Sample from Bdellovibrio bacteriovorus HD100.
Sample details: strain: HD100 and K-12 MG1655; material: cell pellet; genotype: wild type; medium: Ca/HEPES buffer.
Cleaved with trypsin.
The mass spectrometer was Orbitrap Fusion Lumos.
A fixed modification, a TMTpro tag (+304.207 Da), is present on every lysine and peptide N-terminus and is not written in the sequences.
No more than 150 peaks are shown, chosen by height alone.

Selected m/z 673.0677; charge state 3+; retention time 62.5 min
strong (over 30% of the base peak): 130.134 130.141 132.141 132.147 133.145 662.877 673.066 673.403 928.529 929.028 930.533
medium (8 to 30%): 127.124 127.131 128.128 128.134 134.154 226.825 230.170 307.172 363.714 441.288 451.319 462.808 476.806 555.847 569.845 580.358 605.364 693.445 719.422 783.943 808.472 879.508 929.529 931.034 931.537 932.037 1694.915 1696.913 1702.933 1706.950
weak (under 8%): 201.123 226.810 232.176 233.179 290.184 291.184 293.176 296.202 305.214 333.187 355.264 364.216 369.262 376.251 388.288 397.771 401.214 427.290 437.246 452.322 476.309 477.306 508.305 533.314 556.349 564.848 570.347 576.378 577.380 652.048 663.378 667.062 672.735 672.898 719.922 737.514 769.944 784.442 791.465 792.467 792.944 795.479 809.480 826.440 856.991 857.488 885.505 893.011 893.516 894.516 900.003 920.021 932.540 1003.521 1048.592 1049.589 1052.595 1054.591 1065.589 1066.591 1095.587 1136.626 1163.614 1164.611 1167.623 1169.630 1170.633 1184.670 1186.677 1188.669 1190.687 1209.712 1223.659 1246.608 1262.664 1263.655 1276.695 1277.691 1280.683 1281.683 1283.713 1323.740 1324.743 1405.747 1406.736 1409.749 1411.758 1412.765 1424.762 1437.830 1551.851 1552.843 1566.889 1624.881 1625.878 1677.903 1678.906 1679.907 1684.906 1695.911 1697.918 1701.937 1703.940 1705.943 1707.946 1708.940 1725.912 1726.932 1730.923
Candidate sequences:
#1 KGSAWADLEK, 0.99
Molecular formula: C73[13C]21H152N16[15N]6O25
Precursor mass error: -0.6 ppm
Share of listed intensity explained: 58%
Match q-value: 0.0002
Precursor neutral mass: 2016.181 Da
Residues the ladder does not order: none
Explained peaks:
127.124,reporter
127.131,reporter
128.128,reporter
128.134,reporter
130.134,reporter
130.141,reporter
132.141,reporter
132.147,reporter
133.145,reporter
134.154,reporter
305.214,cleaved tag
369.262,b1²⁺
397.771,b2²⁺
441.288,b3²⁺
451.319,y1
452.322,y1 13C
476.806,b4²⁺
477.306,b4²⁺ 13C
569.845,b5²⁺
570.347,b5²⁺ 13C
580.358,y2
605.364,b6²⁺
662.877,b7²⁺
663.378,b7²⁺ 13C
667.062,p-H2O³⁺
673.066,p³⁺
673.403,p³⁺ 13C
693.445,y3
719.422,b8²⁺
719.922,b8²⁺ 13C
737.514,b1
783.943,b9²⁺
784.442,b9²⁺ 13C
808.472,y4
809.480,y4 13C
879.508,y5
1065.589,y6
1066.591,y6 13C
1136.626,y7
1209.712,b6
1223.659,y8
1262.664,y9-H2O
1280.683,y9
1281.683,y9 13C
1324.743,b7
1437.830,b8